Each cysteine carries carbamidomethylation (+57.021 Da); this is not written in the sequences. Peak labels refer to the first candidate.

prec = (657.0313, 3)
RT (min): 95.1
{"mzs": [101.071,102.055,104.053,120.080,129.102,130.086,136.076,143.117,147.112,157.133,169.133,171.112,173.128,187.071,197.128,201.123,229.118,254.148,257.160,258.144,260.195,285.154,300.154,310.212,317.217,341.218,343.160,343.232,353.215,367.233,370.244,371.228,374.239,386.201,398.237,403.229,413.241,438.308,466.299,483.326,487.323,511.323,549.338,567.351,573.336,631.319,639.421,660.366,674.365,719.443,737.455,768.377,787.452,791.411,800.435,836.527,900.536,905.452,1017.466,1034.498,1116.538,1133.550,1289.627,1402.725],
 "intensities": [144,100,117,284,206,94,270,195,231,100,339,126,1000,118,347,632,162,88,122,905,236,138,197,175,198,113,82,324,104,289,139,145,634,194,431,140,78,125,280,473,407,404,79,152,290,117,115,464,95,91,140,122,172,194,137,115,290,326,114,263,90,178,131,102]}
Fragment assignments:
173.128 a2+
258.144 b3+
201.123 b2+
660.366 y6+
197.128 int(PV)
169.133 int(PV-CO)
905.452 y8+
343.232 a4+
573.336 y5+
367.233 int(VGIP)
466.299 int(PVLGV)
1034.498 y9+
147.112 y1+
129.102 y1-H2O+
143.117 int(GI-CO)
386.201 y3-NH3+
791.411 y7+
1133.550 y10+
310.212 int(IPV)
229.118 int(VE)
567.351 b6+
371.228 b4+
101.071 imm(Q)
737.455 b8+
403.229 y3+
1289.627 y12+
171.112 int(GI)
257.160 y2-H2O+
104.053 imm(M)
836.527 b9+
1017.466 y9-NH3+
353.215 b4-H2O+
1402.725 y13+
102.055 imm(E)
130.086 y1-NH3+
719.443 b8-H2O+
1116.538 y10-NH3+
343.160 int(VEN)
549.338 b6-H2O+
Top candidate: TVGIPVLGVVENMSGLQQK (0.99)
Modified residues: none | Formula: C86H149N23O27S | Bond coverage: 14 of 18 | Source protein: Cytosolic Fe-S cluster assembly factor NBP35 (NBP35, A0A176VSU4) | Location: 233-251 | Taxon: Marchantia polymorpha | Observed mass: 1968.072 Da

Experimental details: The sample is from Marchantia polymorpha. Recorded for this sample: run type: fraction series; material: thallus with rhizoids; pooled conditions: Tak-1, Tak-2, Mpfer-1, Mpmri-1; extract: strong cation exchange fractionation; fraction: SCX fraction 8. Proteolysis: trypsin. Instrument: Q Exactive Plus; fragmentation: HCD.